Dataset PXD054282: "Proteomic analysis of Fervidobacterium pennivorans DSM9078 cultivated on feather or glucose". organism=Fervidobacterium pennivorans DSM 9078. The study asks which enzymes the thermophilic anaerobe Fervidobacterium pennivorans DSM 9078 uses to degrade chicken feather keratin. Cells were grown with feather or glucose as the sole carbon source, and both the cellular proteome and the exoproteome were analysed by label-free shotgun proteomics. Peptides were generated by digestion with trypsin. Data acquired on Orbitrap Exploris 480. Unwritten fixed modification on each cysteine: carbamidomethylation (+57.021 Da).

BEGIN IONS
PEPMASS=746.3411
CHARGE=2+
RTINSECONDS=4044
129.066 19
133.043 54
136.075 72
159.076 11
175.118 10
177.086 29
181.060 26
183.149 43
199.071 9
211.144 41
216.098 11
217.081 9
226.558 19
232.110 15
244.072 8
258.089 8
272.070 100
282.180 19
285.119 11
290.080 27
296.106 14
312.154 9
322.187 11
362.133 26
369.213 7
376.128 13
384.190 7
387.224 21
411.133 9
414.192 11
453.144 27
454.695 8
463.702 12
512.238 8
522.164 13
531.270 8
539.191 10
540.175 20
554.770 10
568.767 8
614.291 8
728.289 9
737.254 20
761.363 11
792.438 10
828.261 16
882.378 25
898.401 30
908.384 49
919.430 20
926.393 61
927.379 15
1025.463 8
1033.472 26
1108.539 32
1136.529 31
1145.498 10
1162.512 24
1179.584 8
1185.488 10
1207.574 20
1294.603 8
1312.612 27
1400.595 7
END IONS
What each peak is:
175.118,y1 +R
322.187,y2 +F
614.291,y4 +YE
761.363,y5 +F
919.430,y7 +GT
1033.472,y8 +N
1162.512,y9 +E
217.081,b2 +ES
1145.498,y9-NH3
199.071,b2-H2O
312.154,b3-H2O
136.075,imm Y
Suggested sequence: ESIENGTFYEFR
ID confidence: near certain, 99%
Modified residues: none
Elemental formula: C67H94N16O23
Precursor error: -0.1 ppm
Intensity explained: 17%
Backbone bonds with an ion: 8 of 11
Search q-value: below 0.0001
Measured neutral mass: 1490.668 Da
Residues whose order the peaks leave open: E1-S2, G6-T7, Y9-E10